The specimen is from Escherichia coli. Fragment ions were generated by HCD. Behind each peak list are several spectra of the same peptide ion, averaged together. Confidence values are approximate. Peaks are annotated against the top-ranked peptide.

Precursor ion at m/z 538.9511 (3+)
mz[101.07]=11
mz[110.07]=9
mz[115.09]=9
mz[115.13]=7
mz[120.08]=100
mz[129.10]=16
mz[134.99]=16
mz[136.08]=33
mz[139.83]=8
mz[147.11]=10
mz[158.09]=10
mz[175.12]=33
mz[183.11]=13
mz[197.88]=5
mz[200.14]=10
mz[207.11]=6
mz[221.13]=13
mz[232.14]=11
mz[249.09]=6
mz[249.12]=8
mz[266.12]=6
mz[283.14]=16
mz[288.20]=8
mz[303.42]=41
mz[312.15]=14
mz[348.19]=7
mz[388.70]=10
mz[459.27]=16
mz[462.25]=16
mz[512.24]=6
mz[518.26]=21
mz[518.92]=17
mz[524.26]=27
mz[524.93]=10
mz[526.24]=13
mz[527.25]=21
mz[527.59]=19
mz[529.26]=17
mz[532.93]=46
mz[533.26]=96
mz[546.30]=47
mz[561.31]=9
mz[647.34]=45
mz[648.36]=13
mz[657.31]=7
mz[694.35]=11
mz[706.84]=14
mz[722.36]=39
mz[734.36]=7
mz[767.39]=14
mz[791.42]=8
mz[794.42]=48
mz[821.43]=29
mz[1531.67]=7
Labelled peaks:
120.08: immonium F
794.42: y7
546.30: y5
647.34: y6
722.36: b7
136.08: immonium Y
175.12: y1
821.43: b8
459.27: y4
312.15: b6^2
648.36: y6 isotope
526.24: b5
221.13: FT-CO internal
232.14: y2
388.70: y7-H2O^2
158.09: y1-NH3
110.07: immonium H
249.12: FT internal
348.19: VFT internal
266.12: HGA internal
Sequence: YPHGAPVVFTSNLGR, very strong, 99%
Modifications: none; Formula: C74H111N21O20; Calculated mass: 1613.8314 Da; Stretches of unproven order: Y1-A5, N12-L13